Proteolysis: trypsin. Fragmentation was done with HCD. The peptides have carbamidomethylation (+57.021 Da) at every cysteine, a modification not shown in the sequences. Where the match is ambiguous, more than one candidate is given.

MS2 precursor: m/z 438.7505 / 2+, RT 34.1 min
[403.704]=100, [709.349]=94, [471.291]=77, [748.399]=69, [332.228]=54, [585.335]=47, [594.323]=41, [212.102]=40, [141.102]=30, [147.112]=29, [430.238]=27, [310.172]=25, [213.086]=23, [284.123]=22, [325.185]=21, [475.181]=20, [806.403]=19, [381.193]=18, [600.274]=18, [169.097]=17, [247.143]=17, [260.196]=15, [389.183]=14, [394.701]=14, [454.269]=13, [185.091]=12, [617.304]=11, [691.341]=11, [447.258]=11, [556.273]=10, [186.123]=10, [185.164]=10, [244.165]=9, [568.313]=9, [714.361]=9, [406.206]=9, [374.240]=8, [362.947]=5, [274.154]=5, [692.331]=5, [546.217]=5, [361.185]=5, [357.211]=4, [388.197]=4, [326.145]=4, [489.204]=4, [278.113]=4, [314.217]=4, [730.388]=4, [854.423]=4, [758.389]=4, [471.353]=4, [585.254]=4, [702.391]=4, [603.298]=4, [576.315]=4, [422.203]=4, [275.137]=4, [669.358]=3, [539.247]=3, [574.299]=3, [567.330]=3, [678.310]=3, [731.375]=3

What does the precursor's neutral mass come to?
Neutral mass = 2 × (m/z − 1.00728) = 875.486 Da.

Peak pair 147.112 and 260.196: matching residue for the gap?
Gap of 113.084 observed, consistent with residue mass 113.084 for leucine or isoleucine (L/I).

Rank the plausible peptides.
KYNPNLK (confidence 0.99)

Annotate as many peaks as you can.
147.11,y1
260.20,y2
374.24,y3
471.29,y4
585.34,y5
748.40,y6
406.21,b3
617.30,b5
730.39,b6
357.21,y3-NH3
454.27,y4-NH3
568.31,y5-NH3
731.38,y6-NH3
274.15,b2-H2O
275.14,b2-NH3
388.20,b3-H2O
389.18,b3-NH3
600.27,b5-NH3
702.39,a6
430.24,precursor-NH3++
325.19,internal PNL
326.15,internal NPN

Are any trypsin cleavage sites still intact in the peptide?
1, after K1.